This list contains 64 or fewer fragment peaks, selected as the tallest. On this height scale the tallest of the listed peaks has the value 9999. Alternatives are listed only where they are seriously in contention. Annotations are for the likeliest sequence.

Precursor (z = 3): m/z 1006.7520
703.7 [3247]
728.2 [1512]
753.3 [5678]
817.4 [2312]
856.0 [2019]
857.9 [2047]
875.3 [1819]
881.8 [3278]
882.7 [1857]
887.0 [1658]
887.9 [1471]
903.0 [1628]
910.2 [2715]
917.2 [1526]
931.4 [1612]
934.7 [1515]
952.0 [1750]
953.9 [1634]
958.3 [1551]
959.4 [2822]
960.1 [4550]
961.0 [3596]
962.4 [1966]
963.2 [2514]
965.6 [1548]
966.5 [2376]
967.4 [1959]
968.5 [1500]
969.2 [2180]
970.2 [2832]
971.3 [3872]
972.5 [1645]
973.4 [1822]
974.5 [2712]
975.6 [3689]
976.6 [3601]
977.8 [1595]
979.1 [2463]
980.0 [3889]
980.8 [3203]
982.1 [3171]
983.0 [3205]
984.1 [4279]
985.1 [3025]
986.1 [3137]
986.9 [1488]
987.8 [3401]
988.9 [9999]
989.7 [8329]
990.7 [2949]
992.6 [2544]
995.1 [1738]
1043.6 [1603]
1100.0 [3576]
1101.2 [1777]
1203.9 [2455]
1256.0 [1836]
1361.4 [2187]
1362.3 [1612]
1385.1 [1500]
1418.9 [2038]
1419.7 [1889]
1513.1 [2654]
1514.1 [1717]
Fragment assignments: 971.3 = y8, 1100.0 = y9, 1256.0 = y11, 1385.1 = y12, 1513.1 = y14, 703.7 = b12^2, 753.3 = b13^2, 817.4 = b15^2, 881.8 = b16^2, 910.2 = b17^2, 960.1 = b18^2, 1418.9 = b26^2, 972.5 = y8 M+1, 1101.2 = y9 M+1, 1514.1 = y14 M+1
Interpretation: EDLAALEKDYEEVGAEGVEGEDDDEEY
Assignment confidence: 90%
Also possible: nothing close
PTMs: none
Formula: C126H184N28O58
Precursor error: +1.1 ppm
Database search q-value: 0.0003
Precursor neutral mass: 3017.234 Da
Order not shown by the fragments: E1-E12, G14-A15, G20-E26

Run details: The protease here was trypsin. Fragmentation method: CID. MS2 resolution: low (0.5 m/z tolerance).